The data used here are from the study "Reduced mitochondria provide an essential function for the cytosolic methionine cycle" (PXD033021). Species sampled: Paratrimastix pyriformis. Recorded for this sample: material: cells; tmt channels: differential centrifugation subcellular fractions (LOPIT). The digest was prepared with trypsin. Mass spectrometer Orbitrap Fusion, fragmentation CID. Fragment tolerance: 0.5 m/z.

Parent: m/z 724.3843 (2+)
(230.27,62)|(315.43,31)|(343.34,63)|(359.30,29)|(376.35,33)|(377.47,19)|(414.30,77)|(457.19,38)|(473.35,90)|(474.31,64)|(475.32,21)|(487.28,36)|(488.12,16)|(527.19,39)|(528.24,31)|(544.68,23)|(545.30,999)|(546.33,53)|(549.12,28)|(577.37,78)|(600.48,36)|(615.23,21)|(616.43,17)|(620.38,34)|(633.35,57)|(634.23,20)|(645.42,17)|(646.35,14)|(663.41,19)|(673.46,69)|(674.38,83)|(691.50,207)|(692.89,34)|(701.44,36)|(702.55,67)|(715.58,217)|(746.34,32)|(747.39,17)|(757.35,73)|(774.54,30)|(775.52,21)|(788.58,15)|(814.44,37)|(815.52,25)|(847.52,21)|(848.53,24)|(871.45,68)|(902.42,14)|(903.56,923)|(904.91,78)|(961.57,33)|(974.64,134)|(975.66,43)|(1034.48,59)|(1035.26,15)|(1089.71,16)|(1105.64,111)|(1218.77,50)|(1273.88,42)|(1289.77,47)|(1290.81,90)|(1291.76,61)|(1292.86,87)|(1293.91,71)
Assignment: [TMT6plex]-LAYNPDAPAMR
Certainty: secure
Formula: C61[13C]4H103N16[15N]O18S; Monoisotopic mass: 1446.7492 Da; Precursor error: +3.3 ppm; Intensity explained: 69%; Bond coverage: 7 of 10; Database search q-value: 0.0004; From protein: Vacuolar protein sorting-associated protein vps13 (PAPYR_9287, A0ABQ8UCD0); Location: 197-207; Taxon: Paratrimastix pyriformis; Stretches of unproven order: P8-R11
Marked peaks: a1 (315.43), b1 (343.34), y3-18 (359.30), b2 (414.30), y4-17 (457.19), y4 (474.31), y4+i (475.32), y5 (545.30), y5+i (546.33), b3 (577.37), b4-18 (673.46), b4-17 (674.38), b4 (691.50), prec-18^2 (715.58), y7 (757.35), b5 (788.58), y8 (871.45), b6 (903.56), b7 (974.64), b7+i (975.66), y9 (1034.48), y10 (1105.64)